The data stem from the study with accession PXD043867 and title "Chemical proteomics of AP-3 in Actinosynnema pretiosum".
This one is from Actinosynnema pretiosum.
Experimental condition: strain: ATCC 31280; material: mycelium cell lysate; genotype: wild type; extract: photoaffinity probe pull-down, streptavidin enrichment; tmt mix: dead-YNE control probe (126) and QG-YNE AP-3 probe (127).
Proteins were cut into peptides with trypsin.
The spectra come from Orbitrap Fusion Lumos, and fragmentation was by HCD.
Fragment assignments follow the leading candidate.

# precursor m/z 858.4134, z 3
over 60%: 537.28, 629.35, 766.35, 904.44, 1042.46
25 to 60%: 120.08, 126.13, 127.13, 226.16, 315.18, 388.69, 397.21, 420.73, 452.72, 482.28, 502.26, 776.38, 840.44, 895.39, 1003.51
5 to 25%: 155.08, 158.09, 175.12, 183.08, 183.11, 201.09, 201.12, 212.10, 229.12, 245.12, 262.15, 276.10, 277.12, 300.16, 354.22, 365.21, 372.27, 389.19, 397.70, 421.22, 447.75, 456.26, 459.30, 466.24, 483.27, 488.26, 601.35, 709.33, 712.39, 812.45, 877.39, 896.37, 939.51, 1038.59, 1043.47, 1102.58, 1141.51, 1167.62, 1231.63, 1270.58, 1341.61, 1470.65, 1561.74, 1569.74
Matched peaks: {"y1": 175.12, "y2": 262.15, "y4": 466.24, "y5": 537.28, "y7": 709.33, "y8": 766.35, "y9": 895.39, "y10": 1042.46, "y11": 1141.51, "y12": 1270.58, "y13": 1341.61, "y14": 1470.65, "b6^2+": 389.19, "b15^2+": 904.44, "y1-NH3": 158.09, "y2-NH3": 245.12, "y9-H2O": 877.39, "int VEA": 300.16, "F immonium": 120.08}
Hits:
1) NKQQFMQVVEAEVFEGGDAGFSR - 0.90
Modifications: none; Elemental formula: C112H169N31O37S; Theoretical neutral mass: 2572.2016 Da; Mass error: +6.5 ppm; Share of listed intensity explained: 37%; Cleavages seen: 13 of 22; Organism: Actinosynnema pretiosum; Order not fixed by the main ion series: N1-M6, Q7-V9, G17-D18, G20-F21